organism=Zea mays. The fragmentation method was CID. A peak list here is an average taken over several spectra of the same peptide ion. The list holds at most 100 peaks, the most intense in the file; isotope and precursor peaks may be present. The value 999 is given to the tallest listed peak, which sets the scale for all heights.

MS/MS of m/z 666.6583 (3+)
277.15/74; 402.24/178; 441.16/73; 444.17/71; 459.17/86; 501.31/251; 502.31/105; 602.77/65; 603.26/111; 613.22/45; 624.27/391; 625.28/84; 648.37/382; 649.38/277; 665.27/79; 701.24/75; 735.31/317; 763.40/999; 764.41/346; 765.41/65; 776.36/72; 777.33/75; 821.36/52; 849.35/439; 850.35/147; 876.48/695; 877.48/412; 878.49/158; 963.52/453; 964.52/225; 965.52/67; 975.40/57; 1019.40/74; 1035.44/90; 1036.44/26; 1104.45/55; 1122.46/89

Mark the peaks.
y3 +NIR: 402.24
y4 +V: 501.31
y5 +F: 648.37
y6 +D: 763.40
y7 +L: 876.48
y8 +S: 963.52
b2 +YL: 277.15
b6: 735.31
b7 +N: 849.35
b8 +W: 1035.44
b9 +S: 1122.46
b9-H2O: 1104.45
a7: 821.36
internal EEAN: 444.17
internal EEEA: 459.17
y4 isotope: 502.31
y5 isotope: 649.38
y6 isotope: 764.41
y6 2nd isotope: 765.41
b7 isotope: 850.35
y7 isotope: 877.48
y7 2nd isotope: 878.49
y8 isotope: 964.52
y8 2nd isotope: 965.52
b8 isotope: 1036.44

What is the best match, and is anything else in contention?
  YLEEEANWSLDFVNIR, probability 0.99

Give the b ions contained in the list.
b2, b6, b7, b8 and b9.

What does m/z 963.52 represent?
You are looking at y8 at m/z 963.52, which corresponds to the last 8 residues (SLDFVNIR), charge 1+.

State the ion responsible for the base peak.
mz=763.40; ion=y6; description=the last 6 residues (DFVNIR), charge 1+